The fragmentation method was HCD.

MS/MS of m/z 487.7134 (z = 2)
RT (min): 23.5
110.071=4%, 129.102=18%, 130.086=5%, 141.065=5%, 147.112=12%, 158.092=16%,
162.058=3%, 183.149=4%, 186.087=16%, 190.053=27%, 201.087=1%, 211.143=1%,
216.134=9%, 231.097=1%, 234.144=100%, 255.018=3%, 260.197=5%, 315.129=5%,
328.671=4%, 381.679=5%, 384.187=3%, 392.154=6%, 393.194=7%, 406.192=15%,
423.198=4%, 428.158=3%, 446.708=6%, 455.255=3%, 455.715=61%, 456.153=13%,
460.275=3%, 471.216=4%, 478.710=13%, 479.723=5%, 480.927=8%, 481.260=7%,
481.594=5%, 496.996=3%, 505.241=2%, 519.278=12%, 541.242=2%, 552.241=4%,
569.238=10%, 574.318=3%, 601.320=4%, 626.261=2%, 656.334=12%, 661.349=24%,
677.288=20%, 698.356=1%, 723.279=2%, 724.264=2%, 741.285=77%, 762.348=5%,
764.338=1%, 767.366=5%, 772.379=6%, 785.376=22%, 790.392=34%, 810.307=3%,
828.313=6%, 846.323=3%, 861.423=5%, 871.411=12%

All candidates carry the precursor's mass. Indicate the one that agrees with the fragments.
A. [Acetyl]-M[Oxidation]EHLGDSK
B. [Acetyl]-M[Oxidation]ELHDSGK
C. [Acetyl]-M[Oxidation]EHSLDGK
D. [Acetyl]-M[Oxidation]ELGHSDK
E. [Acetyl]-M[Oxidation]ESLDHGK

Answer A: [Acetyl]-M[Oxidation]EHLGDSK. Matched b and y ion counts: 14 for A, 9 for B, 9 for C, 8 for D and 7 for E.

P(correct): 0.99
Annotation:
- H immonium, 110.071
- y1-H2O, 129.102
- y1-NH3, 130.086
- y1, 147.112
- a1, 162.058
- b1, 190.053
- y2-H2O, 216.134
- y2, 234.144
- y6 2+, 328.671
- y7-H2O 2+, 384.187
- b3-CH4SO, 392.154
- y7 2+, 393.194
- y4, 406.192
- int(HLGD), 423.198
- a3, 428.158
- precursor-CH4SO 2+, 455.715
- b3, 456.153
- precursor-H2O 2+, 478.710
- b4-CH4SO, 505.241
- y5, 519.278
- a4, 541.242
- b4, 569.238
- b5, 626.261
- y6, 656.334
- b6-CH4SO, 677.288
- b6-H2O, 723.279
- b6, 741.285
- y7-H2O, 767.366
- y7, 785.376
- b7-H2O, 810.307
- b7, 828.313